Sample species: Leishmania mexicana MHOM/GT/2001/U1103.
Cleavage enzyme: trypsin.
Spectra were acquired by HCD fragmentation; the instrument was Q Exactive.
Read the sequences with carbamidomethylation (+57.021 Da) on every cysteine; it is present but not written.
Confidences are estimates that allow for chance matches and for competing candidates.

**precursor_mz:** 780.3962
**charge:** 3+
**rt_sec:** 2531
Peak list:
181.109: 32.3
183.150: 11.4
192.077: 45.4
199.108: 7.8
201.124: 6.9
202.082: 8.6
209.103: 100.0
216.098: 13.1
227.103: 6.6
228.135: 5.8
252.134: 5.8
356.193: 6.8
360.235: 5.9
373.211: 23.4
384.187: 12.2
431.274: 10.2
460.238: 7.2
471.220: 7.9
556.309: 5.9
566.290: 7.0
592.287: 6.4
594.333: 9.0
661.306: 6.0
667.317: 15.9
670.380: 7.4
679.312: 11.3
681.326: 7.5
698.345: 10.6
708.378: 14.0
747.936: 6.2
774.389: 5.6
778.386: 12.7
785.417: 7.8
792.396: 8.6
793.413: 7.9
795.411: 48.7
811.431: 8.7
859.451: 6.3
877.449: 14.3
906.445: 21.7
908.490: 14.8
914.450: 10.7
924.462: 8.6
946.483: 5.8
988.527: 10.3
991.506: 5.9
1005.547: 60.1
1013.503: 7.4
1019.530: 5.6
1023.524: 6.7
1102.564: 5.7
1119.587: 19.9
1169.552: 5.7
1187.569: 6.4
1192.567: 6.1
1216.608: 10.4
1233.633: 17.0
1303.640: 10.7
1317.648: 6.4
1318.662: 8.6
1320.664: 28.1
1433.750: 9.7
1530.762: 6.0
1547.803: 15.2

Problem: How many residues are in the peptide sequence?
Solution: Its length is 22 residues.

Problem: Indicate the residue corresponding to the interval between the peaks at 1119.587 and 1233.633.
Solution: gap=114.046; residue=asparagine (N); residue mass=114.043

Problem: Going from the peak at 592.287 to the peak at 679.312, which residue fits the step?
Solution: The interval measures 87.025 and matches serine (S), residue mass 87.032.

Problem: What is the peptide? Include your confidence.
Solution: AHPTANSLNLSNNPISNYAGRK
Confidence: strong, 90%
Runners-up: nothing close

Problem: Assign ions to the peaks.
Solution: 181.109 = a2; 199.108 = internal-PT; 201.124 = internal-SL; 202.082 = internal-NS; 209.103 = b2; 228.135 = internal-LN; 360.235 = y3; 384.187 = internal-PTAN; 431.274 = y4; 460.238 = b5-18; 471.220 = internal-PTANS; 592.287 = b6; 594.333 = y5; 661.306 = b7-18; 679.312 = b7; 708.378 = y6; 774.389 = y14^2; 778.386 = y7-17; 792.396 = b8; 795.411 = y7; 906.445 = b9; 908.490 = y8; 988.527 = y9-17; 1005.547 = y9; 1019.530 = b10; 1102.564 = y10-17; 1119.587 = y10; 1216.608 = y11-17; 1233.633 = y11; 1303.640 = y12-17; 1320.664 = y12; 1433.750 = y13; 1530.762 = y14-17; 1547.803 = y14

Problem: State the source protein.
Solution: Cyclic nucleotide-binding domain-containing protein (LMXM_13_0160, E9AP50), residues 103 to 124.

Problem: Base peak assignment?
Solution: The ion at m/z 209.103 is b2, corresponding to the first 2 residues (AH), charge 1+.